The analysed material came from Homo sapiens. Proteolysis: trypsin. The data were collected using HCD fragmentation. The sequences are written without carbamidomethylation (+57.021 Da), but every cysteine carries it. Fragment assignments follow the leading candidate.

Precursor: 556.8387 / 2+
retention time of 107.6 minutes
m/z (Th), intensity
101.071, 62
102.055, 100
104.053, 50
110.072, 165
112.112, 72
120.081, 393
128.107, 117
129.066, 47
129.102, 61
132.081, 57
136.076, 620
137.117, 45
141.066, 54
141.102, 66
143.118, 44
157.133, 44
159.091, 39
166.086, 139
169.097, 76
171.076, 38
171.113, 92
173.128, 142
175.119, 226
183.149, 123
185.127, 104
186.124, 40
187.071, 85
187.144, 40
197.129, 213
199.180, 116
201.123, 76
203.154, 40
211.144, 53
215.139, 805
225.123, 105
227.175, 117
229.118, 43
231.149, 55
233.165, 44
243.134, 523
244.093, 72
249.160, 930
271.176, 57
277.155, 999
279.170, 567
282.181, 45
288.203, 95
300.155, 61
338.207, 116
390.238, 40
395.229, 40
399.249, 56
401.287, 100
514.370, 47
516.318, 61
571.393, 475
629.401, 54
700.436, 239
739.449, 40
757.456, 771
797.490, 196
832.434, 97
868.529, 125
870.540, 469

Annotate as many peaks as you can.
- a2, 215.139
- y7, 757.456
- b2, 243.134
- y5, 571.393
- y8, 870.540
- y6, 700.436
- y1, 175.119
- b3-H2O, 338.207
- b2-H2O, 225.123
- a1, 102.055
- y3, 401.287
- y2, 288.203
- internal GQ[Deamidated]G, 244.093
- internal LGQ[Deamidated], 300.155
- y2-NH3, 271.176
- y4, 514.370
- b4-H2O, 395.229

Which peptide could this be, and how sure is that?
ELLGQ[Deamidated]GLLLR
P(correct): 99%

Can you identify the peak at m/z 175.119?
m/z: 175.119 | Ion: y1 | Description: the last residue (R), charge 1+

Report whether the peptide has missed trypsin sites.
Missed cleavages: none.

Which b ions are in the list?
b2.